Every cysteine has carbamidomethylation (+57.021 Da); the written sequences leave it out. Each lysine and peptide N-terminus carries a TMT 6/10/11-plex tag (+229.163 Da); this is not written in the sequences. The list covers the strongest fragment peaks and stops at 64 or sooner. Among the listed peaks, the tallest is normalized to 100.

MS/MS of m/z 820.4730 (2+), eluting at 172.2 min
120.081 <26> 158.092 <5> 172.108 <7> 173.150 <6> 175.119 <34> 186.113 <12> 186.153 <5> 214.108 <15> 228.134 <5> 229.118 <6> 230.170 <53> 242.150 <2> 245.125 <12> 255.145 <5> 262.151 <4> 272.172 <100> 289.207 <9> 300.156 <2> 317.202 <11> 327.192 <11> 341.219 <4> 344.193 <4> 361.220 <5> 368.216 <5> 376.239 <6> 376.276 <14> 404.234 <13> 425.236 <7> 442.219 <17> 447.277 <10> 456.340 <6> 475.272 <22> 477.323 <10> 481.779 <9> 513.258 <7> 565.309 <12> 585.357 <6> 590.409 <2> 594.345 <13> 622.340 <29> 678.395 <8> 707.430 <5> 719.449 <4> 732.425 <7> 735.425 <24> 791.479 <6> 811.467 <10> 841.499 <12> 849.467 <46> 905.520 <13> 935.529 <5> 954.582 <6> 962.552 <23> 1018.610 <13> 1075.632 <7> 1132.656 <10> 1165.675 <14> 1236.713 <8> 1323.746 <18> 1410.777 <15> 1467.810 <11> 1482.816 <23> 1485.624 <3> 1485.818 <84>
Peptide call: SSAFLNLIGFVSR, probability 99%
Calculated monoisotopic mass: 1638.9296 Da
Explained intensity: 53%
Bond coverage: 12 of 12
Neutral mass: 1638.931 Da
Fragment ions: intact tag = 230.170, b6 = 849.467, y1 = 175.119, b4 = 622.340, imm(F) = 120.081, b5 = 735.425, b7 = 962.552, b3 = 475.272, y12 = 1323.746, y10 = 1165.675, y8 = 905.520, b2 = 404.234, a4 = 594.345, y9 = 1018.610, y5 = 565.309, y2-NH3 = 245.125, b1 = 317.202, b9 = 1132.656, precursor-H2O++ = 811.467, a3 = 447.277, a1 = 289.207, y11 = 1236.713, y6 = 678.395, b8 = 1075.632, y7 = 791.479, a2 = 376.239, y1-NH3 = 158.092, y3 = 361.220, int. LN = 228.134, a5 = 707.430, y3-NH3 = 344.193, int. LNL = 341.219, y2 = 262.151

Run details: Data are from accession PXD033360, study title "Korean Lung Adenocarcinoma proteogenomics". Species: Homo sapiens. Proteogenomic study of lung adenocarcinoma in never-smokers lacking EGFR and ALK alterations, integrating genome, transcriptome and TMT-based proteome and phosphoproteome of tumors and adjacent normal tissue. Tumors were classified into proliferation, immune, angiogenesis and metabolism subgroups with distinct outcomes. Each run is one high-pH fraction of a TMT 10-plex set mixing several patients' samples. Cleavage enzyme: trypsin. Instrument: Q Exactive; fragmentation: HCD.